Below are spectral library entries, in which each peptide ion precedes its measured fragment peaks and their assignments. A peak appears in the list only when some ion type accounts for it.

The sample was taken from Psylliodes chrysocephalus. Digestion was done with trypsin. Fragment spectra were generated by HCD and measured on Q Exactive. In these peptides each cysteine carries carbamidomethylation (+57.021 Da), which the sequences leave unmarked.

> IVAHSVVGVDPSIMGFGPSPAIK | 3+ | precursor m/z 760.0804
157.097(7) internal-VG
167.082(14) internal-PS-H2O
169.098(4) internal-PA
173.128(4) internal-SI-CO
185.092(12) internal-PS
189.069(3) internal-MG
201.124(3) internal-SI
260.197(6) y2
272.124(7) internal-GVD
282.108(25) internal-DPS-H2O
282.180(6) internal-PAI
298.177(7) y6-NH3²⁺
300.119(9) internal-DPS
353.182(6) internal-PSPA
371.190(4) internal-VGVD
421.258(7) b4
428.287(39) y4
466.266(5) internal-PSPAI
489.274(10) b10²⁺
508.289(9) b5
515.319(3) y5
537.801(6) b11²⁺
572.311(13) b12-H2O²⁺
581.318(7) b12²⁺
589.348(10) b6-H2O
607.357(17) b6
612.372(41) y6
628.855(7) b13-H2O²⁺
651.354(10) y13²⁺
669.393(64) y7
706.426(31) b7
763.446(20) b8
816.462(31) y8
862.515(46) b9
873.483(100) y9
977.542(60) b10
1004.523(65) y10
1117.610(8) y11
1143.616(40) b12-H2O
1161.630(19) b12
1204.633(6) y12
1256.707(5) b13-H2O
1274.711(8) b13
1301.697(5) y13
Certainty: 99%

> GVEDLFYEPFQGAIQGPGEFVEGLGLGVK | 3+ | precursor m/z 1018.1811
217.133(8) internal-PF-CO
242.150(14) internal-IQ
245.076(9) internal-ED
245.128(8) internal-PF
284.123(15) internal-PGE
286.139(14) b3
303.202(21) y3
341.145(12) internal-GPGE
373.187(32) internal-PFQ
401.165(19) b4
404.194(31) internal-FQGA
430.206(10) internal-PFQG
431.192(11) internal-PGEF
473.311(32) y5
486.256(16) a5
501.246(27) internal-PFQGA
514.251(24) b5
614.332(20) internal-PFQGAI
643.415(45) y7
651.363(36) y13²⁺
661.318(25) b6
679.868(22) y14²⁺
734.896(17) y15-H2O²⁺
735.389(10) y15-NH3²⁺
743.894(9) y15²⁺
772.462(43) y8
824.382(22) b7
953.430(24) b8
1042.058(13) y21-NH3²⁺
1050.560(44) y21²⁺
1147.637(15) y11
1204.653(16) y12
1301.708(62) y13
1358.734(100) y14
1453.660(10) b13
1469.769(27) y15-NH3
1486.789(30) y15
1599.886(14) y16
Certainty: 99%

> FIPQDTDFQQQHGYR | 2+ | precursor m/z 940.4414
175.119(4) y1
198.124(3) internal-PQ-CO
226.119(10) internal-PQ
233.165(14) a2
261.160(3) b2
338.182(2) y2
341.145(10) internal-PQD
395.203(11) y3
442.195(2) internal-PQDT
532.262(9) y4
557.220(8) internal-PQDTD
640.293(2) y10²⁺
660.321(5) y5
697.809(3) y11²⁺
704.287(1) internal-PQDTDF
752.829(2) y12-H2O²⁺
753.327(5) y12-NH3²⁺
761.837(4) y12²⁺
771.352(1) y6-NH3
788.379(7) y6
801.358(7) y13-H2O²⁺
801.853(12) y13-NH3²⁺
810.364(100) y13²⁺
866.903(2) y14²⁺
916.440(5) y7
1063.508(10) y8
1178.537(5) y9
1279.584(7) y10
1394.609(11) y11
1522.662(2) y12
1619.721(12) y13
Certainty: 99%

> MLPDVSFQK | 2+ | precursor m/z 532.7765
84.081(8) Imm-K-NH3
86.097(78) Imm-L/I
101.071(7) Imm-Q
104.053(35) Imm-M
120.081(85) Imm-F
129.102(23) y1-H2O
130.085(7) y1-NH3
147.113(20) y1
185.090(7) internal-PD-CO
213.087(15) internal-PD
217.137(100) a2
245.132(20) b2
312.154(10) internal-PDV
410.713(80) y7²⁺
509.273(9) y4
608.341(14) y5
723.368(15) y6
820.420(39) y7
Certainty: 99%

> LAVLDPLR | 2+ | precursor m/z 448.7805
70.066(10) Imm-P
72.081(35) Imm-V
86.097(100) Imm-L/I
143.118(15) internal-AV-CO
157.134(21) a2
171.113(7) internal-AV
175.119(11) y1
185.128(31) b2
185.165(11) internal-VL-CO
201.123(4) internal-LD-CO
213.160(6) internal-VL
229.118(2) internal-LD
284.197(9) b3
385.256(31) y3
500.283(12) y4
613.370(12) y5
712.435(11) y6
783.478(5) y7
Certainty: 99%